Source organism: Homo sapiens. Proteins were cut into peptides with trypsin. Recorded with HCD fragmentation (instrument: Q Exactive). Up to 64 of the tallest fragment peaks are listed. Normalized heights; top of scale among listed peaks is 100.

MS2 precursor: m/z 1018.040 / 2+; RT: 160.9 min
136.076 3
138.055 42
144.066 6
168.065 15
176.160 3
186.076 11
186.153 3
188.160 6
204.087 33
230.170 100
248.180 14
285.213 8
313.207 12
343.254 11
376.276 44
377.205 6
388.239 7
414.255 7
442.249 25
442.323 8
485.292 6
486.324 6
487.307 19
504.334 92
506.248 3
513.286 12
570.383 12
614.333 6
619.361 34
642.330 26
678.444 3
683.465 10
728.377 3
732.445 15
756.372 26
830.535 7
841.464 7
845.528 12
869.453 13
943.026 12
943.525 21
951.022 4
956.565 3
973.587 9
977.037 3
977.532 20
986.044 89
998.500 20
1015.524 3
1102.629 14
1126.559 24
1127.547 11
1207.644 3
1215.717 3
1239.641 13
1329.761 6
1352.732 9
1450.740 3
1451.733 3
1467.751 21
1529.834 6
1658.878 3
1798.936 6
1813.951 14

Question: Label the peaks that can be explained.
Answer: 230.17: intact tag | 376.28: y1 | 377.21: b1 | 442.25: b2-CH4SO | 486.32: y2-H2O | 504.33: y2 | 506.25: b2 | 513.29: b3-CH4SO | 619.36: y3 | 642.33: b4-CH4SO | 732.45: y4 | 756.37: b5-CH4SO | 845.53: y5 | 869.45: b6-CH4SO | 956.57: y6-NH3 | 973.59: y6 | 986.04: parent-CH4SO++ | 998.50: b7-CH4SO | 1102.63: y7 | 1126.56: b8-CH4SO | 1215.72: y8 | 1239.64: b9-CH4SO | 1329.76: y9 | 1352.73: b10-CH4SO | 1467.75: b11-CH4SO | 1529.83: y11 | 1658.88: y12

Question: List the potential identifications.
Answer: (+229.16)-M(+15.99)EAENLEQLIDQK(+229.16)
Confidence in the match: 99%